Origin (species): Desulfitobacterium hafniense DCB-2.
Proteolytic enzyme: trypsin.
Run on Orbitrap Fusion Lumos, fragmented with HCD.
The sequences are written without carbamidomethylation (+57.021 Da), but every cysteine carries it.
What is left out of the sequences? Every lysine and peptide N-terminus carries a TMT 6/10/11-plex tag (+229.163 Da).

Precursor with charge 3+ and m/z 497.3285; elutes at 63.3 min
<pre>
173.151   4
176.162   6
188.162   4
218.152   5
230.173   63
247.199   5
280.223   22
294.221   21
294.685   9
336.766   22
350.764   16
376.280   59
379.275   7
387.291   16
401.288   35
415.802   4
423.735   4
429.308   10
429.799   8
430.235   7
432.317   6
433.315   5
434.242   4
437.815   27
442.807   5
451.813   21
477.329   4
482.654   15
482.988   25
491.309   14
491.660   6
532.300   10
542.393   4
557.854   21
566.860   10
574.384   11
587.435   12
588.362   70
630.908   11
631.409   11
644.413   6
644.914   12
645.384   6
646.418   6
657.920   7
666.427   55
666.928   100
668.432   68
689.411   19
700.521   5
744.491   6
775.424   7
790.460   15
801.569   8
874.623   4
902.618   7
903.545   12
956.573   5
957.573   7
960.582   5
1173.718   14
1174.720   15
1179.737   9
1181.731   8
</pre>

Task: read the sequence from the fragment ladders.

Charge 3+ and m/z 497.3285 put the neutral mass of the precursor at 1488.964 Da.

We read the y series from the C-terminus, starting from water plus a proton (19.018):
y1 376.280: +357.262 = K(+229.16)
y2 491.309: +115.029 = D
y3 588.362: +97.053 = P
y4 689.411: +101.049 = T
y5 790.460: +101.049 = T
y6 903.545: +113.085 = L/I
Taking the last y ion from MH+ leaves 586.43 = K(+229.16) with the terminal +229.16

b series, read from the N-terminus, starting from a proton (1.007):
b1 587.435: +586.428 = K(+229.16) with the terminal +229.16
b2 700.521: +113.086 = L/I
b3 801.569: +101.048 = T
b4 902.618: +101.049 = T
What is left from the last b ion to MH+ less water: 569.34 = residues left unassigned

So the match is KLTTPDK, and its mass works out to 1488.948 Da. Telling L from I takes more than these masses.

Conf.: confident
Identified fragments: intact tag = 230.173, b1^2 = 294.221, y3^2 = 294.685, b2^2 = 350.764, y1 = 376.280, b3^2 = 401.288, b4-H2O^2 = 442.807, b4^2 = 451.813, y2 = 491.309, b6^2 = 557.854, b1 = 587.435, y3 = 588.362, y4 = 689.411, b2 = 700.521, y5 = 790.460, b3 = 801.569, a4 = 874.623, b4 = 902.618, y6 = 903.545